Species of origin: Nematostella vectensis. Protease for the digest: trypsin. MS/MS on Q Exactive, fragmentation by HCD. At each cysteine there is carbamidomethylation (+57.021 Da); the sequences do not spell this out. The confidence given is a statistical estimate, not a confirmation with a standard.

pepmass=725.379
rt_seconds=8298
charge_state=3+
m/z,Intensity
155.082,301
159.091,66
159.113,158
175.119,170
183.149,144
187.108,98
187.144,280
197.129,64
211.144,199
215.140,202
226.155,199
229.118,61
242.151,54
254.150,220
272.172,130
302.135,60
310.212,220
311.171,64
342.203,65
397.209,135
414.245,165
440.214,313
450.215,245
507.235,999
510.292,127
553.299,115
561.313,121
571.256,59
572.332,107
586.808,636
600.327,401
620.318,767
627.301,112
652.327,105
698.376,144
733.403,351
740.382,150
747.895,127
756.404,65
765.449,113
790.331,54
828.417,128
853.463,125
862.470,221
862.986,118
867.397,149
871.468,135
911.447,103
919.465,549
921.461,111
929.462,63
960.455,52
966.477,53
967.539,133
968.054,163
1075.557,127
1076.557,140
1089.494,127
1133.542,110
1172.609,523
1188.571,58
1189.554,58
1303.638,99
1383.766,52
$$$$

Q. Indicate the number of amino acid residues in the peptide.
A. 21 residues in total.

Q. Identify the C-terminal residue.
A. The residue is arginine (R).

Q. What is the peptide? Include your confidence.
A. LTESVDLLMPGVGEIIGGSMR (99%)

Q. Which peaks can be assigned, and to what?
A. internal PG (155.082), internal SV-CO (159.113), y1 (175.119), internal SV (187.108), a2 (187.144), b2-H2O (197.129), b2 (215.140), internal DL (229.118), internal PGV (254.150), internal SVD (302.135), internal PGVG (311.171), internal DLL (342.203), internal PGVGE (440.214), y4 (450.215), y5 (507.235), internal PGVGEI (553.299), y12++ (586.808), y6 (620.318), b6-H2O (627.301), y13++ (652.327), y7 (733.403), b7-H2O (740.382), y15-H2O++ (756.404), b8-H2O (853.463), b8 (871.468), y9 (919.465), y11 (1075.557), y11 iso1 (1076.557), y12 (1172.609), y13 (1303.638)

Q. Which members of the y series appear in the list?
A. y1, y4, y5, y6, y7, y9, y11, y12 and y13.

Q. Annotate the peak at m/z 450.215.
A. The signal at m/z 450.215 is annotated y4: the last 4 residues (GSMR), charge 1+.